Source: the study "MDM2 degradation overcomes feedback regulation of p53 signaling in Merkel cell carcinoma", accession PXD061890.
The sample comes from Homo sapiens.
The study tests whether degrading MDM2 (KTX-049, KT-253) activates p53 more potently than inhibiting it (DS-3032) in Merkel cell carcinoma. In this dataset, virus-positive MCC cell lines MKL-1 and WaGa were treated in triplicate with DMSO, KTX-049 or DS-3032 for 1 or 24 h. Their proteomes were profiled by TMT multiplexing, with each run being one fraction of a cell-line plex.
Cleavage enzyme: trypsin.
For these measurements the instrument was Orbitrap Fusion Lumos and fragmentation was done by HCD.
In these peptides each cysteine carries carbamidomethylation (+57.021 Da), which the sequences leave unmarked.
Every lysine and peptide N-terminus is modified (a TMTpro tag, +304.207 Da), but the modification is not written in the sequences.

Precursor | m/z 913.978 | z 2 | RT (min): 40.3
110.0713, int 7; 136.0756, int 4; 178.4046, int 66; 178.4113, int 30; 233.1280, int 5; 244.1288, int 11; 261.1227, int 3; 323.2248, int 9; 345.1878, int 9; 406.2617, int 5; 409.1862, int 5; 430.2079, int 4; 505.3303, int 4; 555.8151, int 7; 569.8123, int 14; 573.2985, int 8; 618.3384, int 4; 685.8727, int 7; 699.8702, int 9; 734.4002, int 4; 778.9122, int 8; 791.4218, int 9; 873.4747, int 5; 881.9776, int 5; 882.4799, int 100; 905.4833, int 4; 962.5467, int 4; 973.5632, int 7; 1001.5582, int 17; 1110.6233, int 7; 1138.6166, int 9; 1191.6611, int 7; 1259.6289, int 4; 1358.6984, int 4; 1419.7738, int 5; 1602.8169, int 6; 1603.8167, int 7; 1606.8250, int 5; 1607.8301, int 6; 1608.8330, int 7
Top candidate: TVQSLEIDLDSM(+15.99)R, probability 90%
Mods: oxidation on M12; Calculated mass: 1825.9416 Da; Share of listed intensity explained: 9%; Bond coverage: 4 of 12; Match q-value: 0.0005; From protein: Keratin, type I cytoskeletal 18 (KRT18, P05783); Precursor neutral mass: 1825.941 Da
Matched peaks: y3-CH4SO 345.19, b1 406.26, y3 409.19, b2 505.33, y5-CH4SO 573.30, prec-CH4SO++ 881.98, b6 962.55